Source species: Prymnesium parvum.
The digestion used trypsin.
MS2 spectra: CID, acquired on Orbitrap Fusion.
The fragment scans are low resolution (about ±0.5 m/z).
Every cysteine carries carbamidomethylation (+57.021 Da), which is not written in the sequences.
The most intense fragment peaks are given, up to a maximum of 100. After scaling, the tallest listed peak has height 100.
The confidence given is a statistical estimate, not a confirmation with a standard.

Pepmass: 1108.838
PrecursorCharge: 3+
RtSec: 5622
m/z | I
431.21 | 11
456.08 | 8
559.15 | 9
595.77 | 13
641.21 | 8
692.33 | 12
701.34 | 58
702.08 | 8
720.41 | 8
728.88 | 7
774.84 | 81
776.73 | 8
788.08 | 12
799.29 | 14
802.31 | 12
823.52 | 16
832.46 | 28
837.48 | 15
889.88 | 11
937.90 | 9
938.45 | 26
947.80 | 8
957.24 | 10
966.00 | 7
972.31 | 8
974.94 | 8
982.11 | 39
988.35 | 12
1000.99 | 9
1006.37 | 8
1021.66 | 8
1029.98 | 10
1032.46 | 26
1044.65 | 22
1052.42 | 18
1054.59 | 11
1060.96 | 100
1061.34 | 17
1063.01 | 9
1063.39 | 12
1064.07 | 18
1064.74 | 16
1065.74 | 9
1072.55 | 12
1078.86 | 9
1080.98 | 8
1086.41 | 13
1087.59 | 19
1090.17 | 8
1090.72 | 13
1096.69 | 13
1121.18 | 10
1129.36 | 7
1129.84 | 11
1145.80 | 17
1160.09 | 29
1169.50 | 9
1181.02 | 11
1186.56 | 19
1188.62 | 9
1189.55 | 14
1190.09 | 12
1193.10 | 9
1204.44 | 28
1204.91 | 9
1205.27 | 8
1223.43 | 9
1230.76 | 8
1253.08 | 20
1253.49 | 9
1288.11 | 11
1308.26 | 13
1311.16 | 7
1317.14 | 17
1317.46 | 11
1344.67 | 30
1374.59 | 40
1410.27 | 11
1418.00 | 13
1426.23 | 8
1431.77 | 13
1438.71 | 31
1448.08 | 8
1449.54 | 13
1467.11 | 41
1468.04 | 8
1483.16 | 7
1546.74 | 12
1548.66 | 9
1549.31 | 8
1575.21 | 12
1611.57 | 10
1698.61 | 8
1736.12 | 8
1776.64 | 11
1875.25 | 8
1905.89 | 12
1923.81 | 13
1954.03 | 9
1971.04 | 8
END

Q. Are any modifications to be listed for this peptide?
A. No modification to report.

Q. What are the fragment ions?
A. 1189.55 y(10) | 701.34 y(12)++ | 774.84 y(13)++ | 832.46 y(14)++ | 889.88 y(15)++ | 938.45 y(16)++ | 982.11 y(17)++ | 1032.46 y(18)++ | 1060.96 y(19)++ | 1160.09 y(21)++ | 1253.08 y(23)++ | 1317.14 y(24)++ | 1374.59 y(25)++ | 1410.27 y(26)++ | 1438.71 y(27)++ | 1467.11 y(28)++ | 1090.17 y(32)+++ | 692.33 b(9) | 1006.37 b(12) | 1204.44 b(14) | 1449.54 b(17) | 1546.74 b(18) | 1776.64 b(20) | 1923.81 b(21) | 1426.23 b(29)++ | 456.08 y(4)-H2O | 431.21 b(6)-H2O | 559.15 b(8)-H2O | 802.31 b(10)-H2O | 988.35 b(12)-H2O | 1186.56 b(14)-H2O | 1344.67 b(16)-H2O | 1548.66 y(13) or y(29)++

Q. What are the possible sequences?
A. GGGGYGGADQGEVVGTSPDDFPDLNFGQRPTTR
How sure: very strong

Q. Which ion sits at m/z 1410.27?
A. m/z: 1410.27 | Ion: y(26)++ | Description: the last 26 residues (ADQGEVVGTSPDDFPDLNFGQRPTTR), charge 2+